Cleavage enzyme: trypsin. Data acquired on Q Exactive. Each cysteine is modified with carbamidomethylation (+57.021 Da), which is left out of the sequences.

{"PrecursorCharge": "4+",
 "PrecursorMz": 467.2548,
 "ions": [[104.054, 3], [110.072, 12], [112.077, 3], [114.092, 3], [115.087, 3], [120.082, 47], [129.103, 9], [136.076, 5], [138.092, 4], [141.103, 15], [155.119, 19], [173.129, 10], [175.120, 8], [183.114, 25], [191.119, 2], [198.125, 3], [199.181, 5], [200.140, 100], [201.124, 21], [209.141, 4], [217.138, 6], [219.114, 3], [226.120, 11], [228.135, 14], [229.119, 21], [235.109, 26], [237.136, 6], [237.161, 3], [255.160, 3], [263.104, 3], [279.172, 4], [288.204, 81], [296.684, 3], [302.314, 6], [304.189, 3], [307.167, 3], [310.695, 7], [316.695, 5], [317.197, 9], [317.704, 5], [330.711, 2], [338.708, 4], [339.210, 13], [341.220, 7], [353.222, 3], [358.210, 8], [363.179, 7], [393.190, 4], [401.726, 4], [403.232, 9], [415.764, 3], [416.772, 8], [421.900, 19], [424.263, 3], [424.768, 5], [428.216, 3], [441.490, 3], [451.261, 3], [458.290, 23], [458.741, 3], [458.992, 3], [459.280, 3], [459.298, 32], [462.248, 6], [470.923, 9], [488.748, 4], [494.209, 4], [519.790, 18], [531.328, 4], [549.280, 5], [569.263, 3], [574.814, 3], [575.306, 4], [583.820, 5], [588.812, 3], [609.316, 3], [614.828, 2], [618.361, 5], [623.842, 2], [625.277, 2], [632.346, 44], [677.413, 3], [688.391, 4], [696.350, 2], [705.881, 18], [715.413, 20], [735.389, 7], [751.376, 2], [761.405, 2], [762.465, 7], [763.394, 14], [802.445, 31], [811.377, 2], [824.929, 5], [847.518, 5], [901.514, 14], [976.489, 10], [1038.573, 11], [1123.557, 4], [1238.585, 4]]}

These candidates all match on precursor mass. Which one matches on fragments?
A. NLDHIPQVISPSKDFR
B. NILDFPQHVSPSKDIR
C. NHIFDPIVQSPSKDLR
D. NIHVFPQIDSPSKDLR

Choice B (NILDFPQHVSPSKDIR). Matched b and y ions stand at 4 for A, 21 for B, 9 for C and 10 for D.

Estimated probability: 0.99
Ions assigned: 175.120 y1, 288.204 y2, 403.232 y3, 531.328 y4, 618.361 y5, 715.413 y6, 358.210 y6(2+), 802.445 y7, 401.726 y7(2+), 901.514 y8, 451.261 y8(2+), 1038.573 y9, 519.790 y9(2+), 583.820 y10(2+), 632.346 y11(2+), 421.900 y11(3+), 705.881 y12(2+), 470.923 y12(3+), 763.394 y13(2+), 228.135 b2, 341.220 b3, 574.814 y10-18(2+), 575.306 y10-17(2+), 200.140 a2, 198.125 int PQ-28, 201.124 int LD-28, 209.141 int HV-28, 226.120 int PQ, 229.119 int LD, 235.109 int DF-28, 237.136 int HV, 263.104 int DF, 363.179 int PQH, 428.216 int PSKD, 462.248 int PQHV, 549.280 int PQHVS, 110.072 imm(H), 120.082 imm(F)